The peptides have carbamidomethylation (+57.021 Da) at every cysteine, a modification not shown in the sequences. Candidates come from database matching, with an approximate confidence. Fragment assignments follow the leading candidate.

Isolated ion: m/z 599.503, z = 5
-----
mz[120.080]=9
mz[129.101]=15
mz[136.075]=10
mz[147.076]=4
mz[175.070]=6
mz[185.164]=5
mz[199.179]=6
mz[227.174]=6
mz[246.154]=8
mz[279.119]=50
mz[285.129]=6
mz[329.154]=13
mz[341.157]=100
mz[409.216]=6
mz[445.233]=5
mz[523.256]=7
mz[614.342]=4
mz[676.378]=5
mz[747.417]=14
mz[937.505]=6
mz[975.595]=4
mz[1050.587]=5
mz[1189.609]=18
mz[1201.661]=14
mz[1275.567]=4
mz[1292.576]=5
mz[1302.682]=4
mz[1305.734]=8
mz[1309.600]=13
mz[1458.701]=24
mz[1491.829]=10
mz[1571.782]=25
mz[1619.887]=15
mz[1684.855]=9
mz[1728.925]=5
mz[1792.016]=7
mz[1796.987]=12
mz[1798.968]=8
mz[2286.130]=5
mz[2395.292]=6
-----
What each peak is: y2 +AR 246.154, y3 +Y 409.216, y4 +N 523.256, y12 1309.600, b12 1458.701, b13 +L 1571.782, b14 +I 1684.855, b20 2286.130, y12-NH3 1292.576, Imm-F 120.080, Imm-Y 136.075
Candidates:
1) TGTYRQLFHPEQLITGKEDAANNYAR (90%)
Explained intensity: 25%

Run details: Species in the dataset: Homo sapiens and Mus musculus. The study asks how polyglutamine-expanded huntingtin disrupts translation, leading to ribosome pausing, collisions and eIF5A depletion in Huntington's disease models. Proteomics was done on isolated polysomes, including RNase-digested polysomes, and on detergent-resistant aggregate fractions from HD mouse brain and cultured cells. The proteins had been digested by trypsin. Multiply charged fragments may be listed at their singly charged m/z, since the data were charge-deconvoluted.